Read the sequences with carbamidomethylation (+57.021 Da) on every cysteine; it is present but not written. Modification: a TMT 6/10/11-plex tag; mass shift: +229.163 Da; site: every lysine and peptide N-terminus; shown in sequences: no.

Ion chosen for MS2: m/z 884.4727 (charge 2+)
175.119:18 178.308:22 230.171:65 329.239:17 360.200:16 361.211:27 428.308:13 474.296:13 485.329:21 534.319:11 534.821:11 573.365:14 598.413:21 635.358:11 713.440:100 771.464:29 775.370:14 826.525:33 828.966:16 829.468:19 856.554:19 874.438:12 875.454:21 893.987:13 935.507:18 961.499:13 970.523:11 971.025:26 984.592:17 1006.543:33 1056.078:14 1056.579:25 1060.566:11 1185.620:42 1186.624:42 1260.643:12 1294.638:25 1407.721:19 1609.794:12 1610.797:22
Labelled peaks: y1 +R = 175.119 | y12 = 1294.638 | y13 +I = 1407.721 | b1 +M = 361.211 | b2 +I = 474.296 | b7 = 961.499 | b8 +V = 1060.566 | b10 +AE = 1260.643 | prec-H2O²⁺ = 875.454 | intact tag = 230.171
Sequence: MISNNTAVAEVFSR [0.80]; else something unlisted [0.20]

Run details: In terms of species, the sample is from Arabidopsis thaliana. Conditions of this sample: strain: Col-4; material: seedlings; genotype: wild type; medium: half-strength Murashige and Skoog, 1% sucrose, agar; fraction: 5. The digest was prepared with trypsin. Spectra were acquired by HCD fragmentation; the instrument was Orbitrap Fusion Lumos.